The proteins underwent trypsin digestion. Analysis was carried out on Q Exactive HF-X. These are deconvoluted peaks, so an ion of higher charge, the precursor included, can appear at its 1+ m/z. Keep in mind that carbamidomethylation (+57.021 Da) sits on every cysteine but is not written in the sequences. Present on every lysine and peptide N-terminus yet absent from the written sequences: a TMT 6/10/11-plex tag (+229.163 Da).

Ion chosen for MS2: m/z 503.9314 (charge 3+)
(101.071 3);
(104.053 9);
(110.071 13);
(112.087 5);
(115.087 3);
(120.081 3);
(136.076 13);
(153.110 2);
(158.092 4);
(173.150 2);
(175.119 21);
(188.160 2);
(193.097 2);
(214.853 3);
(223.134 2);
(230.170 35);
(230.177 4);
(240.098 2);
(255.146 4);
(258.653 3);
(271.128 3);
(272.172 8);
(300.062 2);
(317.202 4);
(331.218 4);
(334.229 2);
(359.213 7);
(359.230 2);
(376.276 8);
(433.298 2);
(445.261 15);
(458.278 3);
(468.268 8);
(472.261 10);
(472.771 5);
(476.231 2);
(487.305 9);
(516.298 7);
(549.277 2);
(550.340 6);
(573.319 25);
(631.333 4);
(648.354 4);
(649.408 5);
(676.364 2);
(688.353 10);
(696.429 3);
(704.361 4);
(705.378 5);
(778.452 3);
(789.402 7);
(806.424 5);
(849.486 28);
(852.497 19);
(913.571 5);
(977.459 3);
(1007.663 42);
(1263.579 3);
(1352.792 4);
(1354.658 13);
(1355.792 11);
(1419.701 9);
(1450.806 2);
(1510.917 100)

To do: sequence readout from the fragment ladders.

The precursor sits at m/z 503.9314 with charge 3+, so the neutral mass is 1508.772 Da.

Take water plus a proton (19.018) as the start and read the y series from the C-terminus:
y1 175.119: +156.101 = R
y2 272.172: +97.053 = P
y(n) 648.354: +376.182 = a stretch that the mass alone does not identify
y(n) 705.378: +57.024 = G
y(n) 806.424: +101.046 = T
From the final y ion to the whole peptide (MH+): 703.36 = a stretch that the mass alone does not identify

b ions read from the N-terminal end; the starting point is a proton (1.007):
b1 317.202: +316.195 = S with the terminal +229.16
b2 445.261: +128.059 = Q
b3 516.298: +71.037 = A
b4 573.319: +57.021 = G
b5 704.361: +131.042 = M

Result: SQAGMTG(376.182 Da)PR, incomplete where a mass is shown.

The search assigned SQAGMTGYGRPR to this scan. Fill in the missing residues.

376.182 = YGR (calculated 376.186)
Total: 1508.772 Da calculated, 1508.772 Da from the precursor.

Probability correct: 99%
Fragment matches:
imm Q: 101.071
imm M: 104.053
imm R-NH3: 112.087
imm Y: 136.076
y(1)-NH3: 158.092
y(1): 175.119
whole tag: 230.170
y(2)-NH3: 255.146
y(2): 272.172
b(1): 317.202
b(2): 445.261
y(4)-NH3: 468.268
b(3): 516.298
b(4): 573.319
y(5)-NH3: 631.333
y(5): 648.354
a(5): 676.364
y(6)-NH3: 688.353
b(5): 704.361
y(6): 705.378
y(7)-NH3: 789.402
y(7): 806.424
y(9)-NH3: 977.459